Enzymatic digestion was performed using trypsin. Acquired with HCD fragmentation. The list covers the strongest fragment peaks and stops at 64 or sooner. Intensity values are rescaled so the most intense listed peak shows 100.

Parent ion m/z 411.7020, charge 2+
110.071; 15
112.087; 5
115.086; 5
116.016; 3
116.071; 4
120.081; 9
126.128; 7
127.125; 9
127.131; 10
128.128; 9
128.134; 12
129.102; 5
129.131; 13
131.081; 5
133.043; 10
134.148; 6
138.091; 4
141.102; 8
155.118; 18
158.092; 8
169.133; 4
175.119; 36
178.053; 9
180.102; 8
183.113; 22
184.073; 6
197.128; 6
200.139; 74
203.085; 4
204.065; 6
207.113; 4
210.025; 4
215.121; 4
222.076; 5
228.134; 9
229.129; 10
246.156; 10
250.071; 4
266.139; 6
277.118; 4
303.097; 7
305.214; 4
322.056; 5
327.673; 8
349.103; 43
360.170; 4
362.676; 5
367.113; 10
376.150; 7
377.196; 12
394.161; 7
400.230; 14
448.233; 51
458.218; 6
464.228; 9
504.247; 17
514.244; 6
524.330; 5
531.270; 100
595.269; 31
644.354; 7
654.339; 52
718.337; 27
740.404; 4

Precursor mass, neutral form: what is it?
821.389 Da, i.e. (m/z − 1.00728) × 2.

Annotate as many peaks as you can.
- imm. R-NH3, 112.087
- y1-NH3, 158.092
- y1, 175.119
- a2, 200.139
- b2, 228.134
- y2-NH3, 229.129
- y2, 246.156
- y3-NH3, 360.170
- y3, 377.196
- y4, 448.233
- y5-CH4SO, 531.270
- y5, 595.269
- y6-CH4SO, 644.354

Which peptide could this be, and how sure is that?
* NLM[+15.9949]AMAR - 99%

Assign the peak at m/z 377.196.
The identity of the m/z 377.196 peak is y3: the last 3 residues (MAR), charge 1+.

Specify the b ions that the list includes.
b2.

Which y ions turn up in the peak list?
y1, y2, y3, y4 and y5.

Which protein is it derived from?
Synaptic vesicle membrane protein VAT-1 homolog (Vat1, Q62465, Mus musculus), residues 310 to 316.